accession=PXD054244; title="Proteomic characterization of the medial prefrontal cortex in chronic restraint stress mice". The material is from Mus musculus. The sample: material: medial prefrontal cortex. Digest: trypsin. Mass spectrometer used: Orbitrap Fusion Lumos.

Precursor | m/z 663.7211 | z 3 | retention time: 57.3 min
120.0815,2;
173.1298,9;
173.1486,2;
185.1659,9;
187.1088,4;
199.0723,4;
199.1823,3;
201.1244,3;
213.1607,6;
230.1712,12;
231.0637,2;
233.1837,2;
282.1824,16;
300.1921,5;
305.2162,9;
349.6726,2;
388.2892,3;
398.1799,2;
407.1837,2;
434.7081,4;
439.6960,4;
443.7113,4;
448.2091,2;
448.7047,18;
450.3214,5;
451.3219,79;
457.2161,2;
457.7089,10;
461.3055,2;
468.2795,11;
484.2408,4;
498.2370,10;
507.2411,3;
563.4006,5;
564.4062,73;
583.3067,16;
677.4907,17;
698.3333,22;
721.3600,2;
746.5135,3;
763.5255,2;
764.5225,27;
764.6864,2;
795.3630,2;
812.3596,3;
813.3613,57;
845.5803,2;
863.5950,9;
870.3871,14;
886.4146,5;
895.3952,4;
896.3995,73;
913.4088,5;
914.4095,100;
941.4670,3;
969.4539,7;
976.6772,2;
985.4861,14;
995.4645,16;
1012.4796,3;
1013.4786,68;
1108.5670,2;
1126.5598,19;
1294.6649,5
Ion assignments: y1 (451.3219) | y2 (564.4062) | y3 (677.4907) | y4 (764.5225) | y5 (863.5950) | y6 (976.6772) | b1 (468.2795) | b2 (583.3067) | b3 (698.3333) | b4 (813.3613) | b5 (914.4095) | b6 (1013.4786) | b7 (1126.5598) | y4-H2O (746.5135) | y5-H2O (845.5803) | b5-H2O (896.3995) | b6-H2O (995.4645) | b9-H2O (1294.6649) | a5 (886.4146) | a6 (985.4861) | internal TV-CO (173.1298) | internal VL-CO (185.1659) | internal VS (187.1088) | internal TV (201.1244) | internal VL (213.1607) | internal DD (231.0637) | internal LVS-H2O (282.1824) | internal LVS (300.1921) | intact tag (305.2162)
Candidate: (tmtpro)-YDDDTVLVSLLK(tmtpro) 0.99
Calculated mass: 1988.1327 Da
Precursor error: +4.4 ppm
Bond coverage: 11 of 11
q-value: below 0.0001
Protein's organism: Mus musculus
Measured neutral mass: 1988.141 Da
Residues whose order the peaks leave open: none